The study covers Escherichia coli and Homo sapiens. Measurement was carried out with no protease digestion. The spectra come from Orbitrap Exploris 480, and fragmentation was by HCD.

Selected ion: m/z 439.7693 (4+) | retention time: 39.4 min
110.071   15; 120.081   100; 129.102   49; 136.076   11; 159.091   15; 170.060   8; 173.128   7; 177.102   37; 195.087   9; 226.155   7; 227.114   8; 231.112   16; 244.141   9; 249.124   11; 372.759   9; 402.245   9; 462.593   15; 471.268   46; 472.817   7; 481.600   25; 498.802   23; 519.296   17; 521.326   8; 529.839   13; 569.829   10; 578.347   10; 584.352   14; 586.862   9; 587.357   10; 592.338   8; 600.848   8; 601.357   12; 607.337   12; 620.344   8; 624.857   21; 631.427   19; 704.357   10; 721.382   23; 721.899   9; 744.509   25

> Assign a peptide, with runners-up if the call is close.
#1 SRLNLNNTVLSKRKL (99%)

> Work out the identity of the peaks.
227.114 b2-NH3, 244.141 b2, 372.759 y6 2+, 471.268 b4, 472.817 y8 2+, 521.326 y9-NH3 2+, 529.839 y9 2+, 578.347 y10-NH3 2+, 584.352 b5, 586.862 y10 2+, 631.427 y5, 744.509 y6

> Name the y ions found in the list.
y5, y6, y8, y9 and y10.

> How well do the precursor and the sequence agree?
The calculated m/z is 439.7693, so the error is +0.1 ppm.

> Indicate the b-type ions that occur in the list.
b2, b4 and b5.

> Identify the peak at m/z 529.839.
That's y9 2+ at m/z 529.839, in other words the last 9 residues (NTVLSKRKL), charge 2+.